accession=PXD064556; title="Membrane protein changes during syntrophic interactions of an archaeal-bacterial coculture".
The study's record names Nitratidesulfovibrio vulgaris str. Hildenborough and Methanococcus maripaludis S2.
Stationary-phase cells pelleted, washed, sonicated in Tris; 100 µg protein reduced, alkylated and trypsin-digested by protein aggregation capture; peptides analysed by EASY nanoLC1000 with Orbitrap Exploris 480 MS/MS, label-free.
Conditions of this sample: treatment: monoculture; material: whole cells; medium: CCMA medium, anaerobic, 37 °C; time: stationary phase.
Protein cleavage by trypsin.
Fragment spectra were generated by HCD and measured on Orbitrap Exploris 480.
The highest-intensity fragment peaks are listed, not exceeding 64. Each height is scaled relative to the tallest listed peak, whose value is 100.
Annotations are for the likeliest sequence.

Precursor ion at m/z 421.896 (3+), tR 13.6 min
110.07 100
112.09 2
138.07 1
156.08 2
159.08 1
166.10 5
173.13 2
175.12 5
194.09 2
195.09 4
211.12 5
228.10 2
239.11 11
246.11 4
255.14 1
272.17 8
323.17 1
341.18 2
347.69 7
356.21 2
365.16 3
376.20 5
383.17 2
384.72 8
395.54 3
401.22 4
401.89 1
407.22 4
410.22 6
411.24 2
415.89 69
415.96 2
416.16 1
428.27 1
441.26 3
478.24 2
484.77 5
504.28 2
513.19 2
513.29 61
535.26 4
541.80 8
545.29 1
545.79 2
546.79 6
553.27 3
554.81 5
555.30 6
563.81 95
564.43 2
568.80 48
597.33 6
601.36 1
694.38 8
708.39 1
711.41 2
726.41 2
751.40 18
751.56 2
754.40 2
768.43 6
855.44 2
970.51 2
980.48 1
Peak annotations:
175.12  y1
272.17  y2
428.27  y3
711.41  y5
356.21  y5^2
768.43  y6
384.72  y6^2
441.26  y7^2
484.77  y8^2
513.29  y9^2
563.81  y10^2
239.11  b2
383.17  b4
553.27  b6
545.29  b10^2
255.14  y2-NH3
411.24  y3-NH3
597.33  y4-NH3
694.38  y5-NH3
347.69  y5-NH3^2
751.40  y6-NH3
376.20  y6-NH3^2
504.28  y9-H2O^2
554.81  y10-H2O^2
365.16  b4-H2O
478.24  b5-H2O
535.26  b6-H2O
211.12  a2
415.89  p-H2O^3
159.08  internal TG
228.10  internal TGS-H2O
246.11  internal TGS
110.07  immonium H
112.09  immonium R-NH3
555.30  y10-H2O^2 iso1
Ranked matches: {"HTGSIGPWRPR": "99%"}
Modified residues: none
Theoretical neutral mass: 1262.6632 Da
Backbone bonds with an ion: 9 of 10
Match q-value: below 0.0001
From protein: Large ribosomal subunit protein uL3 (rpl3, Q6LX10)
Organism: Methanococcus maripaludis
Precursor neutral mass: 1262.666 Da